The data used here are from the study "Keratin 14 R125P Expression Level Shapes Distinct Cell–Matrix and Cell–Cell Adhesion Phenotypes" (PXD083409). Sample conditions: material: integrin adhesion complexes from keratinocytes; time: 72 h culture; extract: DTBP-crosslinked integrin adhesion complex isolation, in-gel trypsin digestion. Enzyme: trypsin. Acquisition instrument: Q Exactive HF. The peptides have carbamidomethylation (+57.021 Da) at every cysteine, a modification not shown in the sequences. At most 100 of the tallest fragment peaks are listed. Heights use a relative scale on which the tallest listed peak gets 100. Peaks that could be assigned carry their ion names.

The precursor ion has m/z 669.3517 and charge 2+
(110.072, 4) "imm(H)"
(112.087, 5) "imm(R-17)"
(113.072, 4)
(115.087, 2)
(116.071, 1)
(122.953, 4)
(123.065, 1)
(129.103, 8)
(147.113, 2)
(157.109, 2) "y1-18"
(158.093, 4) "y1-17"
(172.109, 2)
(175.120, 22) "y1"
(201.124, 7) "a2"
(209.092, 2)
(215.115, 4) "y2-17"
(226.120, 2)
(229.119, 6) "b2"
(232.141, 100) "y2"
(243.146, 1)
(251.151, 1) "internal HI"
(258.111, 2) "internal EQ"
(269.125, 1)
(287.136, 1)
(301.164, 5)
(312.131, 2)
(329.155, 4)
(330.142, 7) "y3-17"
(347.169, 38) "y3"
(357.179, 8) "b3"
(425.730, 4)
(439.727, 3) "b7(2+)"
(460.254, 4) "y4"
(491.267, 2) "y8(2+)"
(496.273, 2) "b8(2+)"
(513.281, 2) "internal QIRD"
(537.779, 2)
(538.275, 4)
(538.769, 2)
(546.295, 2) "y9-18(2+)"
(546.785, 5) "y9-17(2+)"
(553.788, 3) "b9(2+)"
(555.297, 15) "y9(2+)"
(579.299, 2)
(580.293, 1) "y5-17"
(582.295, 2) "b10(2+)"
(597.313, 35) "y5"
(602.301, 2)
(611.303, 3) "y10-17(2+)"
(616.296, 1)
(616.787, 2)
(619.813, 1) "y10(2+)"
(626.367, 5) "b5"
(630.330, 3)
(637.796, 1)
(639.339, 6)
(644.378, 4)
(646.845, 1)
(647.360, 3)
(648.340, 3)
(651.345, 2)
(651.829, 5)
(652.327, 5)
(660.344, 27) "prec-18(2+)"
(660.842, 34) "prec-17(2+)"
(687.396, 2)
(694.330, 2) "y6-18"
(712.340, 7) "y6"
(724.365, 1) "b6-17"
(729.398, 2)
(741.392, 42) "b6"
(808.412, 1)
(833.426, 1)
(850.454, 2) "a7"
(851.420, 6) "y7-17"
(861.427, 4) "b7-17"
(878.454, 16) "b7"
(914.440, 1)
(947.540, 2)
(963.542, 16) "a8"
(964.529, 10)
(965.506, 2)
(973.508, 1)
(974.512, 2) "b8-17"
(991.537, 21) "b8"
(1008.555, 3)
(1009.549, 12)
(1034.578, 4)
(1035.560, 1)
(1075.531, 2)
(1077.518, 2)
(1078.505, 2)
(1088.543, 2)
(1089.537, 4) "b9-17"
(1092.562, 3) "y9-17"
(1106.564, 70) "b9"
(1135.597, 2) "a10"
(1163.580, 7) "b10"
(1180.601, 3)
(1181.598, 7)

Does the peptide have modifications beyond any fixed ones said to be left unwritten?
Yes. Reportable: deamidation on N9.

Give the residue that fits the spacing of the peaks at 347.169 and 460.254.
The step is 113.085; leucine or isoleucine (L/I) has residue mass 113.084 and matches it.

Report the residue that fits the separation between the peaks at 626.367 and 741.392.
Here the gap is 115.025, a match for aspartate (D) with its residue mass of 115.027.

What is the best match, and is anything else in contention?
VEQIRDHIN[+0.9840]GR
Probability correct: 0.99
Other contenders: none found

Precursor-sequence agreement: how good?
Expected m/z 669.3497; deviation +3.1 ppm.